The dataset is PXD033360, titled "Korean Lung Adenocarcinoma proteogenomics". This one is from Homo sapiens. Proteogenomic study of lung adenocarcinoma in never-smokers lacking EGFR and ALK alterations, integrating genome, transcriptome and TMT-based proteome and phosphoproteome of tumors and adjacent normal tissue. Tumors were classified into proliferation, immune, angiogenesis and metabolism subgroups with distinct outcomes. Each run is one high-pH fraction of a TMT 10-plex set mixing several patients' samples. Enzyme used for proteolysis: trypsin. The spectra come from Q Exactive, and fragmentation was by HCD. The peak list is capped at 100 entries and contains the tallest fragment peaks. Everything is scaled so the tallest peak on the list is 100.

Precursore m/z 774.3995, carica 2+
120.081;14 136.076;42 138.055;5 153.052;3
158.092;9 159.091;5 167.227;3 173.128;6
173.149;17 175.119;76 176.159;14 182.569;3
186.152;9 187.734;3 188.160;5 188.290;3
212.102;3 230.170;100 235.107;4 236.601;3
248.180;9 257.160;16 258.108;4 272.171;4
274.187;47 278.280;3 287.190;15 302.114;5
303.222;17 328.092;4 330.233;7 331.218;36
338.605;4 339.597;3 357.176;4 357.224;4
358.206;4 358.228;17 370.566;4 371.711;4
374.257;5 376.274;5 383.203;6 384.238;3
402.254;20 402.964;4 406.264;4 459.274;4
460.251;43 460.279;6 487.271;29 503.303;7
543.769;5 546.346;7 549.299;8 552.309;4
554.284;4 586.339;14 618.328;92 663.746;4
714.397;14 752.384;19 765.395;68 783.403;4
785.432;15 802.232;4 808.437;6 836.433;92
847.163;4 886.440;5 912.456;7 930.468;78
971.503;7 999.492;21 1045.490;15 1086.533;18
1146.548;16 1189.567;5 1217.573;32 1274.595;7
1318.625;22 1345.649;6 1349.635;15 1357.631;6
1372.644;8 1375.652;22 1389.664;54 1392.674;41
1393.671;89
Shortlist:
- (+229.16)-TATDFAYSSTVR (confident, 99%)
Error: +0.9 ppm | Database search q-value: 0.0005 | Taxon: Homo sapiens | Neutral mass: 1546.784 Da
Fragment assignments:
120.08,Imm-F
136.08,Imm-Y
158.09,y1-NH3
175.12,y1
230.17,tag ion
235.11,int. AY
257.16,y2-NH3
274.19,y2
303.22,a1
331.22,b1
357.22,y3-H2O
358.21,y3-NH3
374.26,a2
383.20,y7-H2O++
384.24,b2-H2O
402.25,b2
503.30,b3
549.30,y5
618.33,b4
765.40,b5
783.40,y7
808.44,a6
836.43,b6
912.46,y8-H2O
930.47,y8
971.50,a7
999.49,b7
1045.49,y9
1086.53,b8
1146.55,y10
1217.57,y11
1274.60,b10